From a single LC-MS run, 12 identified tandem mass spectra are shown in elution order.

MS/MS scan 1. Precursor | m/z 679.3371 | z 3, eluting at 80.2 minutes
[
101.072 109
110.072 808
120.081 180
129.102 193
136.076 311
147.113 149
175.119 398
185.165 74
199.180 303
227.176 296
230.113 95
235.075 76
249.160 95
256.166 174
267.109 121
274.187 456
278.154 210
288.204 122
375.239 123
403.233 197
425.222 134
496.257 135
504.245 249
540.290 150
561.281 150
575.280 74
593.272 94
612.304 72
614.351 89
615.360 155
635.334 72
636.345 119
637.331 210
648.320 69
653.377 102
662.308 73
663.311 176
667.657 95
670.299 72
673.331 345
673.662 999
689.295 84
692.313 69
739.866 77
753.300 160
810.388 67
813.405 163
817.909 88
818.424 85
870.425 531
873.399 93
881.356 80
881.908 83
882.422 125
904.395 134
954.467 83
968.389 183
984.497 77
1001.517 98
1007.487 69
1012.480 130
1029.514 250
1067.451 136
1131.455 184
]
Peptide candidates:
* QGTDRPLGGFHGC(+57.02)IHEVR: 99%
PTMs: carbamidomethylation on C13
Protein: Slit homolog 3 protein (SLIT3, O75094)
Order not shown by the fragments: G2-R5, P6-F10
Interpreted peaks: 175.12 -> y(1)+, 274.19 -> y(2)+, 403.23 -> y(3)+, 540.29 -> y(4)+, 653.38 -> y(5)+, 813.41 -> y(6)+, 870.43 -> y(7)+, 1007.49 -> y(8)+, 504.25 -> y(8)++, 739.87 -> y(13)++, 954.47 -> y(17)++, 1029.51 -> b(10)+, 612.30 -> b(12)++, 692.31 -> b(13)++, 881.91 -> b(16)++, 636.35 -> y(5)-NH3+, 1012.48 -> b(10)-NH3+, 575.28 -> b(11)-NH3++, 873.40 -> b(16)-NH3++, 101.07 -> a(1)+, 1001.52 -> a(10)+, 673.33 -> prec-H2O+++, 673.66 -> prec-NH3+++, 267.11 -> internal HE, 110.07 -> immonium H, 120.08 -> immonium F

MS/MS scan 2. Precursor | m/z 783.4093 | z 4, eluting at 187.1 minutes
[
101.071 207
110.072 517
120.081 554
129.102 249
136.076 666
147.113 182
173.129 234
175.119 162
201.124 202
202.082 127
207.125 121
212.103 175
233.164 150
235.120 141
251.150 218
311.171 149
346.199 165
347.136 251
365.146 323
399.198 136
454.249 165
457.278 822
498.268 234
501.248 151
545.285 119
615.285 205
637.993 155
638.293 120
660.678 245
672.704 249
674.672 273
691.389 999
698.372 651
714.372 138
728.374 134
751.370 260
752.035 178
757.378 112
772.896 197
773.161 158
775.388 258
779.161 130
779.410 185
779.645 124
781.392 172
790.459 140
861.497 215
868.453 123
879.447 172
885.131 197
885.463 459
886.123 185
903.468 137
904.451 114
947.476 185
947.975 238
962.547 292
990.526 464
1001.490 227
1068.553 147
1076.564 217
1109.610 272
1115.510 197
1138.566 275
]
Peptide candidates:
* (+43.01)-ASYIHLQGSDLRPQFHQFTAVPHPNVK: 99%
PTMs: carbamylation on the N-terminus
Protein: Serine/threonine-protein phosphatase 5 (PPP5C, P53041)
Order not shown by the fragments: A1-S2, Q7-D10, L11-H16, P22-H23, P24-V26
Interpreted peaks: 147.11 -> y(1)+, 457.28 -> y(4)+, 691.39 -> y(6)+, 346.20 -> y(6)++, 790.46 -> y(7)+, 861.50 -> y(8)+, 962.55 -> y(9)+, 1109.61 -> y(10)+, 672.70 -> y(17)+++, 885.13 -> y(23)+++, 202.08 -> b(2)+, 365.15 -> b(3)+, 615.29 -> b(5)+, 728.37 -> b(6)+, 1115.51 -> b(10)+, 947.48 -> b(16)++, 674.67 -> b(17)+++, 757.38 -> b(19)+++, 129.10 -> y(1)-H2O+, 347.14 -> b(3)-H2O+, 207.13 -> internal PH-CO, 212.10 -> internal PN, 235.12 -> internal PH, 251.15 -> internal IH, 311.17 -> internal PNV, 501.25 -> internal SYIH, 545.29 -> internal PHPNV, 101.07 -> immonium Q, 110.07 -> immonium H, 120.08 -> immonium F, 136.08 -> immonium Y, 885.46 -> y(23)+++ 13C, 947.98 -> b(16)++ 13C

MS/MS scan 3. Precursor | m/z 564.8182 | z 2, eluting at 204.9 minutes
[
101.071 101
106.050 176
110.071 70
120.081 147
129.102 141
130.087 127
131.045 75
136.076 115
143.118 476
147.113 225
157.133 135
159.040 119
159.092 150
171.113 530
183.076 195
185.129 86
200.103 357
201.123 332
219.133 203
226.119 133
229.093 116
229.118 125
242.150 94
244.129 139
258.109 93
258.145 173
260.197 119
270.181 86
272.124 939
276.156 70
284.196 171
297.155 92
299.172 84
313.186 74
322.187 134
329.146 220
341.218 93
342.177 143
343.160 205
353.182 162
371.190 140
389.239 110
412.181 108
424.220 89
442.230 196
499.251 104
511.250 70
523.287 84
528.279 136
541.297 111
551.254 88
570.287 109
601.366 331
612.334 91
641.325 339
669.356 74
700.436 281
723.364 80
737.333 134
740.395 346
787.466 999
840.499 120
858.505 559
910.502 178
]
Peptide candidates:
* (+42.01)-DLASVNNLLK: 98%
PTMs: acetylation on the N-terminus
Protein: Spectrin alpha chain, non-erythrocytic 1 (SPTAN1, Q13813)
Order not shown by the fragments: D1-L2, N6-L8
Interpreted peaks: 147.11 -> y(1)+, 260.20 -> y(2)+, 601.37 -> y(5)+, 700.44 -> y(6)+, 787.47 -> y(7)+, 858.51 -> y(8)+, 129.10 -> y(1)-H2O+, 130.09 -> y(1)-NH3+, 840.50 -> y(8)-H2O+, 258.15 -> internal ASV, 341.22 -> internal NLL, 342.18 -> internal NNL
Apparently also in the isolation window: AQELQAVLGLS (2+, m/z 564.82): 106.05 -> y(1)+, 200.10 -> b(2)+, 219.13 -> y(2)+, 276.16 -> y(3)+, 329.15 -> b(3)+, 389.24 -> y(4)+, 442.23 -> b(4)+, 570.29 -> b(5)+, 641.33 -> b(6)+, 740.40 -> b(7)+, 910.50 -> b(9)+

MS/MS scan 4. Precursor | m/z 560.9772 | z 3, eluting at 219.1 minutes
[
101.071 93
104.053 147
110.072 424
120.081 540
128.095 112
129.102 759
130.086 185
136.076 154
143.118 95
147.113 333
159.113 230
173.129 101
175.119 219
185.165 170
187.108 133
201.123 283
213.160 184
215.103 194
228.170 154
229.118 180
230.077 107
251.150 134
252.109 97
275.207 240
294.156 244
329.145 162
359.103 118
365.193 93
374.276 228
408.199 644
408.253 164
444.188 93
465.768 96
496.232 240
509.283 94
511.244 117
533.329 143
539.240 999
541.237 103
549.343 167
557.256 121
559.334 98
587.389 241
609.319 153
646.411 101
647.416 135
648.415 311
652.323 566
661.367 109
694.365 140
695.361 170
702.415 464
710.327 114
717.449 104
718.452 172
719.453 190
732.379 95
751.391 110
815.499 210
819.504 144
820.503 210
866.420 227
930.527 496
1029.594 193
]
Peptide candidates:
* (+43.01)-LHNMIVDLDNVVKK: 99%
PTMs: carbamylation on the N-terminus
Protein: MICOS complex subunit MIC60 (IMMT, Q16891)
Order not shown by the fragments: L1-H2, N10-V11
Interpreted peaks: 147.11 -> y(1)+, 275.21 -> y(2)+, 374.28 -> y(3)+, 587.39 -> y(5)+, 702.42 -> y(6)+, 815.50 -> y(7)+, 408.25 -> y(7)++, 930.53 -> y(8)+, 465.77 -> y(8)++, 1029.59 -> y(9)+, 294.16 -> b(2)+, 408.20 -> b(3)+, 539.24 -> b(4)+, 652.32 -> b(5)+, 751.39 -> b(6)+, 866.42 -> b(7)+, 130.09 -> y(1)-NH3+, 129.10 -> a(1)+, 511.24 -> a(4)+, 185.17 -> internal IV-CO, 187.11 -> internal VD-CO, 201.12 -> internal DL-CO, 213.16 -> internal IV, 215.10 -> internal VD, 228.17 -> internal VK, 229.12 -> internal DL, 230.08 -> internal DN, 252.11 -> internal HN, 329.15 -> internal DNV, 496.23 -> internal HNMI, 104.05 -> immonium M, 110.07 -> immonium H

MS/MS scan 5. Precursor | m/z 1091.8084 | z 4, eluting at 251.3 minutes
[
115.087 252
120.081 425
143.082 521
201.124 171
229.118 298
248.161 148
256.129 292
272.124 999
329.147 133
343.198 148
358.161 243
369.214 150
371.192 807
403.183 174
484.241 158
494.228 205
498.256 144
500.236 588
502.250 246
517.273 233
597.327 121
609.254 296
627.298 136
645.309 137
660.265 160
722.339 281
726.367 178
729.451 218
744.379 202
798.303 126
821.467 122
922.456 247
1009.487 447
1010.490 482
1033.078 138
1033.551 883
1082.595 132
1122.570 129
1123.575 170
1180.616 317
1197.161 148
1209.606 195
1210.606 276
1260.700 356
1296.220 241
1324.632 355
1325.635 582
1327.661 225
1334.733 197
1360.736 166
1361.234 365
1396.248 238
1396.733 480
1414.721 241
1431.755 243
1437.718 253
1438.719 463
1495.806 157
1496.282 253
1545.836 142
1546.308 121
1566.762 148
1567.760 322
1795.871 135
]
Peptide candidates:
* (+43.01)-VEVEC(+57.02)SSLQEAVQAAEAGADLVLLDNFKPEELHPTATVLK: 90%
PTMs: carbamylation on the N-terminus and carbamidomethylation on C5
Protein: Nicotinate-nucleotide pyrophosphorylase [carboxylating] (QPRT, Q15274)
Order not shown by the fragments: S6-V12, G18-L21, L23-K28, P29-H33, P34-K40
Interpreted peaks: 729.45 -> y(7)+, 1334.73 -> y(12)+, 1033.08 -> y(18)++, 1082.60 -> y(19)++, 1260.70 -> y(23)++, 1296.22 -> y(24)++, 1360.74 -> y(25)++, 1396.25 -> y(26)++, 1431.76 -> y(27)++, 1495.81 -> y(28)++, 143.08 -> b(1)+, 272.12 -> b(2)+, 371.19 -> b(3)+, 500.24 -> b(4)+, 660.27 -> b(5)+, 115.09 -> a(1)+, 343.20 -> a(3)+, 329.15 -> internal QEA, 358.16 -> internal EVE, 484.24 -> internal KPEE, 120.08 -> immonium F, 1361.23 -> y(25)++ 13C

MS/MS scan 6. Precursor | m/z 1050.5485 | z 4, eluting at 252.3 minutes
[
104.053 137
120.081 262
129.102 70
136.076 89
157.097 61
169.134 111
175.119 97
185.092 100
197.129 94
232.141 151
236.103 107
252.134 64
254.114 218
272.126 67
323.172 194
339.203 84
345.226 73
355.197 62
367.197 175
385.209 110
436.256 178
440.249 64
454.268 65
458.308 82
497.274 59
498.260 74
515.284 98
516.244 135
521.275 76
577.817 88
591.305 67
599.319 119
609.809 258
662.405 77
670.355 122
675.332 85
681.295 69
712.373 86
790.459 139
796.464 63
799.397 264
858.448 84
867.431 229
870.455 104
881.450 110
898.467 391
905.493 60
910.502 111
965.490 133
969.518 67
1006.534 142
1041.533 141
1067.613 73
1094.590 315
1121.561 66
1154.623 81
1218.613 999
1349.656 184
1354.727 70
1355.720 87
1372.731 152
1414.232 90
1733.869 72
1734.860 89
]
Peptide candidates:
* TALQTPALNMLFAPPGALYAEVPVPSSLMPDTDQGFLLGR: 90%
PTMs: none
Protein: 3'-5' exoribonuclease HELZ2 (HELZ2, Q9BYK8)
Order not shown by the fragments: T1-T5, P6-L8, F12-A13, P14-V22, P23-V24, P25-L28, G35-F36
Interpreted peaks: 175.12 -> y(1)+, 232.14 -> y(2)+, 345.23 -> y(3)+, 458.31 -> y(4)+, 662.41 -> y(6)+, 790.46 -> y(7)+, 905.49 -> y(8)+, 1006.53 -> y(9)+, 1121.56 -> y(10)+, 1218.61 -> y(11)+, 609.81 -> y(11)++, 1349.66 -> y(12)+, 675.33 -> y(12)++, 1733.87 -> y(16)+, 867.43 -> y(16)++, 965.49 -> y(18)++, 1414.23 -> y(27)++, 515.28 -> b(5)+, 796.46 -> b(8)+, 910.50 -> b(9)+, 1041.53 -> b(10)+, 1154.62 -> b(11)+, 1372.73 -> b(13)+, 497.27 -> b(5)-H2O+, 498.26 -> b(5)-NH3+, 1354.73 -> b(13)-H2O+, 1355.72 -> b(13)-NH3+, 157.10 -> internal PS-CO, 169.13 -> internal VP-CO, 185.09 -> internal PS, 197.13 -> internal VP, 252.13 -> internal PPG, 254.11 -> internal PSS-H2O, 272.13 -> internal PSS, 323.17 -> internal APPG, 339.20 -> internal PGAL, 385.21 -> internal PSSL, 436.26 -> internal PPGAL, 440.25 -> internal LQTP, 599.32 -> internal PPGALY, 104.05 -> immonium M, 120.08 -> immonium F, 136.08 -> immonium Y, 1734.86 -> y(16)+ 13C

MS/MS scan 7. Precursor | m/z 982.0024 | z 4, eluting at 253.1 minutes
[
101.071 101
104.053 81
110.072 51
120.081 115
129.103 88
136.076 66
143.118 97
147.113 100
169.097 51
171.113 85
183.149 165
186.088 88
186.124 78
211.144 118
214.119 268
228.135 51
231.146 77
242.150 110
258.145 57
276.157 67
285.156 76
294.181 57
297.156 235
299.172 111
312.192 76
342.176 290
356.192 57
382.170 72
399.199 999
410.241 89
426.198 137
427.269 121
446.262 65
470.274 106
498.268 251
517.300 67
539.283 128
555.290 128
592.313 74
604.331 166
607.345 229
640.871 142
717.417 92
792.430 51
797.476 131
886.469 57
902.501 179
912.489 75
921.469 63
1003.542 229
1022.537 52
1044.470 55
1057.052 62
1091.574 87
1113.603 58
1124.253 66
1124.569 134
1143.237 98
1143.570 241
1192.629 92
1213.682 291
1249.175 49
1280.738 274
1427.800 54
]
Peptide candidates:
* (+43.01)-GLQGVGPGC(+57.02)TDETLLSAIASALHTSTMPITGQLSAAVEK: 90%
PTMs: carbamylation on the N-terminus and carbamidomethylation on C9
Protein: Methyl-CpG-binding domain protein 3 (MBD3, O95983)
Order not shown by the fragments: G1-L2, P7-L14, S16-A17, A19-M27, P28-I29, G31-Q32, A36-V37
Interpreted peaks: 147.11 -> y(1)+, 276.16 -> y(2)+, 446.26 -> y(4)+, 517.30 -> y(5)+, 604.33 -> y(6)+, 717.42 -> y(7)+, 902.50 -> y(9)+, 1003.54 -> y(10)+, 1213.68 -> y(12)+, 607.35 -> y(12)++, 1057.05 -> y(21)++, 1113.60 -> y(22)++, 1192.63 -> y(24)++, 1249.18 -> y(25)++, 1143.24 -> y(34)+++, 214.12 -> b(2)+, 342.18 -> b(3)+, 399.20 -> b(4)+, 498.27 -> b(5)+, 555.29 -> b(6)+, 129.10 -> y(1)-H2O+, 258.15 -> y(2)-H2O+, 382.17 -> b(4)-NH3+, 186.12 -> a(2)+, 470.27 -> a(5)+, 143.12 -> internal AV-CO, 171.11 -> internal AV, 183.15 -> internal PI-CO, 186.09 -> internal QG, 211.14 -> internal PI, 242.15 -> internal LQ, 285.16 -> internal QGV, 294.18 -> internal PIT-H2O, 299.17 -> internal LQG, 312.19 -> internal PIT, 101.07 -> immonium Q, 104.05 -> immonium M, 110.07 -> immonium H, 1143.57 -> y(34)+++ 13C

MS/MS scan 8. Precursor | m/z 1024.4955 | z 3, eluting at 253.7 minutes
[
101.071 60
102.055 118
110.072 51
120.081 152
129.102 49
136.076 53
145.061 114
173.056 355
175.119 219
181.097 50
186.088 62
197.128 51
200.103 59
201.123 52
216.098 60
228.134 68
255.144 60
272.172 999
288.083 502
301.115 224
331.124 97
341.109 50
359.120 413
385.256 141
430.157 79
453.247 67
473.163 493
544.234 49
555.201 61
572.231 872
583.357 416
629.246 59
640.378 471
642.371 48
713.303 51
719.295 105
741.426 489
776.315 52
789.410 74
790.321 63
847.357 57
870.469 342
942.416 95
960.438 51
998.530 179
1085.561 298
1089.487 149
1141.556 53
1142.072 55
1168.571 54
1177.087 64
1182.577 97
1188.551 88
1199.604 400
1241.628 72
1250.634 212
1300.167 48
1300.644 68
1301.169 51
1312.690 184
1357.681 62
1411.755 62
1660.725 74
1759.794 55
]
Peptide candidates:
* (+43.01)-EDANVFASAMMHALEVLNSQETGPTLPR: 99%
PTMs: carbamylation on the N-terminus
Protein: Protein enabled homolog (ENAH, Q8N8S7)
Order not shown by the fragments: A7-E15, P24-T25
Interpreted peaks: 175.12 -> y(1)+, 272.17 -> y(2)+, 385.26 -> y(3)+, 583.36 -> y(5)+, 640.38 -> y(6)+, 741.43 -> y(7)+, 870.47 -> y(8)+, 998.53 -> y(9)+, 1085.56 -> y(10)+, 1199.60 -> y(11)+, 1312.69 -> y(12)+, 1411.76 -> y(13)+, 1177.09 -> y(22)++, 173.06 -> b(1)+, 288.08 -> b(2)+, 359.12 -> b(3)+, 473.16 -> b(4)+, 572.23 -> b(5)+, 719.30 -> b(6)+, 1660.73 -> b(15)+, 1759.79 -> b(16)+, 255.14 -> y(2)-NH3+, 1182.58 -> y(11)-NH3+, 1168.57 -> y(22)-NH3++, 341.11 -> b(3)-H2O+, 555.20 -> b(5)-NH3+, 145.06 -> a(1)+, 331.12 -> a(3)+, 544.23 -> a(5)+, 186.09 -> internal AN, 216.10 -> internal SQ, 228.13 -> internal LN, 301.12 -> internal DAN, 101.07 -> immonium Q, 102.06 -> immonium E, 110.07 -> immonium H, 120.08 -> immonium F

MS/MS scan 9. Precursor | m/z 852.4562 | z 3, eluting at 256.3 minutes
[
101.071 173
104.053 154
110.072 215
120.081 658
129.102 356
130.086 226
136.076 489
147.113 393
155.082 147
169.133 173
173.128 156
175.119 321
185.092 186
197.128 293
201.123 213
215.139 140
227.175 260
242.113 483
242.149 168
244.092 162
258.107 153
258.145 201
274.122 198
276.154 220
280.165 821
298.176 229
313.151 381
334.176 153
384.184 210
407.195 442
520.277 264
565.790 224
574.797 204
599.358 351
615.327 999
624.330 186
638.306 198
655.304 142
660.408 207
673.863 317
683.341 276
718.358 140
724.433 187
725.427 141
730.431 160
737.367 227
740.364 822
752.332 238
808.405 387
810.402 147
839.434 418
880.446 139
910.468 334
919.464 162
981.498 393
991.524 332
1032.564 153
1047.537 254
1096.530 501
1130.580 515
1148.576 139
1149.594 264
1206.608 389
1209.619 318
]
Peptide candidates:
* (+43.01)-ALC(+57.02)HLNVPVTVVLDAAVGYIMEK: 99%
PTMs: carbamylation on the N-terminus and carbamidomethylation on C3
Protein: Translation initiation factor eIF2B subunit alpha (EIF2B1, Q14232)
Order not shown by the fragments: A1-L5, N6-V9
Interpreted peaks: 147.11 -> y(1)+, 276.15 -> y(2)+, 407.20 -> y(3)+, 520.28 -> y(4)+, 683.34 -> y(5)+, 740.36 -> y(6)+, 839.43 -> y(7)+, 910.47 -> y(8)+, 981.50 -> y(9)+, 1096.53 -> y(10)+, 1209.62 -> y(11)+, 638.31 -> b(5)+, 1047.54 -> b(9)+, 1148.58 -> b(10)+, 574.80 -> b(10)++, 624.33 -> b(11)++, 673.86 -> b(12)++, 129.10 -> y(1)-H2O+, 130.09 -> y(1)-NH3+, 258.15 -> y(2)-H2O+, 1130.58 -> b(10)-H2O+, 565.79 -> b(10)-H2O++, 615.33 -> b(11)-H2O++, 169.13 -> internal VP-CO, 173.13 -> internal VT-CO, 197.13 -> internal VP, 201.12 -> internal VT, 242.15 -> internal AAV, 258.11 -> internal DAA, 274.12 -> internal LC(+57.02), 280.17 -> internal PVT-H2O, 298.18 -> internal PVT, 334.18 -> internal GYI, 104.05 -> immonium M, 110.07 -> immonium H, 136.08 -> immonium Y

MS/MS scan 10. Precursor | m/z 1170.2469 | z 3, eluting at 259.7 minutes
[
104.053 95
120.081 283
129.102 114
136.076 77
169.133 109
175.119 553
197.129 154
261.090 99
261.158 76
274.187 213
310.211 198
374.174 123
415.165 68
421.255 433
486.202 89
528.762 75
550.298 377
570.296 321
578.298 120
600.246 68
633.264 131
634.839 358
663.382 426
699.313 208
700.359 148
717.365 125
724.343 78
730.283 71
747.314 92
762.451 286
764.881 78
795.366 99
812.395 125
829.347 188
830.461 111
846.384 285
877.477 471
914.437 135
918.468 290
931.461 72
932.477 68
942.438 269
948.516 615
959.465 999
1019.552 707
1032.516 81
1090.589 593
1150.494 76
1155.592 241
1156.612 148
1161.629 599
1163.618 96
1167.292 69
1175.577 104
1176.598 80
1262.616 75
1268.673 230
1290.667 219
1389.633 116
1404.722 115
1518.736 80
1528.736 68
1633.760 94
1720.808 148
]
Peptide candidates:
* FPDMAANVIPVLMEFLSDNNEAAAADVLEFVR: 99%
PTMs: none
Protein: Coatomer subunit beta (COPB1, P53618)
Order not shown by the fragments: F1-A6, P10-V11, M13-L16, S17-N19
Interpreted peaks: 175.12 -> y(1)+, 274.19 -> y(2)+, 421.26 -> y(3)+, 550.30 -> y(4)+, 663.38 -> y(5)+, 762.45 -> y(6)+, 877.48 -> y(7)+, 948.52 -> y(8)+, 1019.55 -> y(9)+, 1090.59 -> y(10)+, 1161.63 -> y(11)+, 1290.67 -> y(12)+, 1404.72 -> y(13)+, 1720.81 -> y(16)+, 633.26 -> b(6)+, 747.31 -> b(7)+, 846.38 -> b(8)+, 959.47 -> b(9)+, 1155.59 -> b(11)+, 1268.67 -> b(12)+, 730.28 -> b(7)-NH3+, 829.35 -> b(8)-NH3+, 942.44 -> b(9)-NH3+, 169.13 -> internal PV-CO, 197.13 -> internal PV, 261.09 -> internal ME, 261.16 -> internal FL, 310.21 -> internal VIP, 374.17 -> internal LME, 415.17 -> internal PDMA, 486.20 -> internal PDMAA, 570.30 -> internal PVLME, 600.25 -> internal PDMAAN, 717.37 -> internal PVLMEF, 104.05 -> immonium M, 120.08 -> immonium F

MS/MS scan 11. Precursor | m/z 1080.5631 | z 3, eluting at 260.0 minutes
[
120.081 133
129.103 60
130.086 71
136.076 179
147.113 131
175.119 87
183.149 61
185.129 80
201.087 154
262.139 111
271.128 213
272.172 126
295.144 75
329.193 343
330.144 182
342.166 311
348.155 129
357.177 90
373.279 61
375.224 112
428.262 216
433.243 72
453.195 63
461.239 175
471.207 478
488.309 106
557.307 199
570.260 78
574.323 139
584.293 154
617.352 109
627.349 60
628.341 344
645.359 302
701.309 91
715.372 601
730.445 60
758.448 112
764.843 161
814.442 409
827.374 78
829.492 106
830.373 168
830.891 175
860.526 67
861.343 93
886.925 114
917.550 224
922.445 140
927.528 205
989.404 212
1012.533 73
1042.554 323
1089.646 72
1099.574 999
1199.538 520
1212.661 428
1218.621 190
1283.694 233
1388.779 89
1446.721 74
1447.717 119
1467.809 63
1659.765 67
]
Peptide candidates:
* FFFQMC(+57.02)QPIPSYLIALAIGDLVSAEVGPR: 99%
PTMs: carbamidomethylation on C6
Protein: Aminopeptidase B (RNPEP, Q9H4A4)
Order not shown by the fragments: F3-M5, P8-I9, P10-L13, A15-L16
Interpreted peaks: 175.12 -> y(1)+, 272.17 -> y(2)+, 329.19 -> y(3)+, 428.26 -> y(4)+, 557.31 -> y(5)+, 628.34 -> y(6)+, 715.37 -> y(7)+, 814.44 -> y(8)+, 927.53 -> y(9)+, 1042.55 -> y(10)+, 1099.57 -> y(11)+, 1212.66 -> y(12)+, 1283.69 -> y(13)+, 1467.81 -> y(15)+, 295.14 -> b(2)+, 701.31 -> b(5)+, 861.34 -> b(6)+, 989.40 -> b(7)+, 1199.54 -> b(9)+, 1659.77 -> b(13)+, 185.13 -> internal IA, 201.09 -> internal AE, 330.14 -> internal PSY-H2O, 348.16 -> internal PSY, 357.18 -> internal AIGD, 461.24 -> internal IPSY, 574.32 -> internal PSYLI, 645.36 -> internal PSYLIA, 120.08 -> immonium F, 136.08 -> immonium Y

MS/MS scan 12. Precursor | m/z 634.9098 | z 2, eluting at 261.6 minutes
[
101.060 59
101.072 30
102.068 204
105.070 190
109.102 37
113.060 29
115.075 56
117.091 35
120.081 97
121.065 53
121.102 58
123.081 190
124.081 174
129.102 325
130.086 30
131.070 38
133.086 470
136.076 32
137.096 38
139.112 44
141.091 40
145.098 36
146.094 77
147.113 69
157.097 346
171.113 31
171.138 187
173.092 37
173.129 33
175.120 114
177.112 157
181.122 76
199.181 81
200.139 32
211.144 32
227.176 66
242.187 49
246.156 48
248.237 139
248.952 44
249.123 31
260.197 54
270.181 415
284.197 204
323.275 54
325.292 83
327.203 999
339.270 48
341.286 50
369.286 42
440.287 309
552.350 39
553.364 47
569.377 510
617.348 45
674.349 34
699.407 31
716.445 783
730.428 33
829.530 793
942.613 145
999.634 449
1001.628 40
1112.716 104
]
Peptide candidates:
* (+43.01)-LLGLLFPLLAR: 99%
PTMs: carbamylation on the N-terminus
Protein: Importin-4 (IPO4, Q8TEX9)
Order not shown by the fragments: P7-L9
Interpreted peaks: 175.12 -> y(1)+, 246.16 -> y(2)+, 569.38 -> y(5)+, 716.45 -> y(6)+, 829.53 -> y(7)+, 942.61 -> y(8)+, 999.63 -> y(9)+, 1112.72 -> y(10)+, 157.10 -> b(1)+, 270.18 -> b(2)+, 327.20 -> b(3)+, 440.29 -> b(4)+, 552.35 -> y(5)-NH3+, 129.10 -> a(1)+, 242.19 -> a(2)+, 171.11 -> internal LG, 199.18 -> internal LL-CO, 211.14 -> internal PL, 227.18 -> internal LL, 284.20 -> internal LGL, 120.08 -> immonium F

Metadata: Taxonomy: Homo sapiens. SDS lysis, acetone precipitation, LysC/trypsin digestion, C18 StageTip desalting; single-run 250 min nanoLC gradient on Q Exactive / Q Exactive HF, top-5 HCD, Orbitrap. Protein cleavage by trypsin. These are HCD spectra.